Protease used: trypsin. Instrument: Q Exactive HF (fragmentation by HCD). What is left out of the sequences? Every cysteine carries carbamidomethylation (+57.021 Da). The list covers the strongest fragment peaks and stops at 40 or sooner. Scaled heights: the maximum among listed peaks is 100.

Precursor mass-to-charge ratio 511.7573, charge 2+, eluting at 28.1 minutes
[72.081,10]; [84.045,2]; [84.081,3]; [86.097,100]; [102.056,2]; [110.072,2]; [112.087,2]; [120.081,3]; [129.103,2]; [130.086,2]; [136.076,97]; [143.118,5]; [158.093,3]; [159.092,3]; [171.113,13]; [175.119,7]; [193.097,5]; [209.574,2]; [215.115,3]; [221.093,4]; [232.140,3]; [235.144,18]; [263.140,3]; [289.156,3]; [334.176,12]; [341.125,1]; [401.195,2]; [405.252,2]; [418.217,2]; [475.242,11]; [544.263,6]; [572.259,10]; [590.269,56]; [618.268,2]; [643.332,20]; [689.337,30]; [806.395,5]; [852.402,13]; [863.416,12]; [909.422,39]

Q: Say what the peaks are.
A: {"imm(V)": 72.081, "imm(L/I)": 86.097, "imm(R-NH3)": 112.087, "imm(Y)": 136.076, "a2+": 143.118, "y1-NH3+": 158.093, "imm(W)": 159.092, "b2+": 171.113, "y1+": 175.119, "internal-GY-CO": 193.097, "y2-NH3+": 215.115, "internal-GY": 221.093, "y2+": 232.140, "internal-YV-CO": 235.144, "internal-YV": 263.140, "b3+": 334.176, "y3-NH3+": 401.195, "y3+": 418.217, "y4+": 475.242, "y5-H2O+": 572.259, "y5+": 590.269, "y6+": 689.337, "y7+": 852.402, "y8+": 909.422}

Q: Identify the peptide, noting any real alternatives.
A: IGYVS(fo)GWGR
Posterior probability: 0.90
Competing matches: none in contention

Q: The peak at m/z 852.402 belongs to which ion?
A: m/z 852.402 is identified as y7+, representing the last 7 residues (YVSGWGR), charge 1+.

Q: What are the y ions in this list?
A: y1, y2, y3, y4, y5, y6, y7 and y8.